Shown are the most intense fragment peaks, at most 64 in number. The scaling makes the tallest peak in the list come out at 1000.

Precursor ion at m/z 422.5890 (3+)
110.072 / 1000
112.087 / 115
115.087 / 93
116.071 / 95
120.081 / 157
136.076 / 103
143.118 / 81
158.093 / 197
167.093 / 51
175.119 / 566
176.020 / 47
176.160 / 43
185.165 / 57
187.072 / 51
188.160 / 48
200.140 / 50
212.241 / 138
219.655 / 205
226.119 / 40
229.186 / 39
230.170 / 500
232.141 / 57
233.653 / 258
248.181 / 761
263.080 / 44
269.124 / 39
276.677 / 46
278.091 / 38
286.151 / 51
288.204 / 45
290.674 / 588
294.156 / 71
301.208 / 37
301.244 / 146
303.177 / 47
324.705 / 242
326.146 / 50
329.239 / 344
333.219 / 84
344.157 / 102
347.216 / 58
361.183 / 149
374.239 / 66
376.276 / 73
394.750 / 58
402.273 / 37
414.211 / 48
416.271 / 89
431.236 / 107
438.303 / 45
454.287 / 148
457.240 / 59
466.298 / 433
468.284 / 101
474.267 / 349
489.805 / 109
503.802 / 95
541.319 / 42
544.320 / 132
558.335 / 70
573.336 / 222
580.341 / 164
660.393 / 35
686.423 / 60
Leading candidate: (+229.16)-VHNLVIGER (very strong)
Elemental formula: C53[13C]4H97N16[15N]O15
Bonds covered: 7 of 8
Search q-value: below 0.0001
Neutral mass: 1264.745 Da
Order not fixed by the main ion series: G7-E8
Interpreted peaks:
  110.072 H immonium
  112.087 R-NH3 immonium
  158.093 y1-NH3
  175.119 y1
  187.072 GE internal
  230.170 intact tag
  233.653 b2++
  286.151 y2-H2O
  290.674 b3++
  301.244 a1
  329.239 b1
  344.157 y3-NH3
  347.216 b4++
  361.183 y3
  438.303 a2
  457.240 y4-NH3
  466.298 b2
  474.267 y4
  573.336 y5
  580.341 b3
  686.423 y6

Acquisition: The sample under study is from Synechococcus elongatus PCC 7942 = FACHB-805. The sample: strain: PCC 7942. The proteins were cleaved with trypsin. The instrument was Q Exactive HF.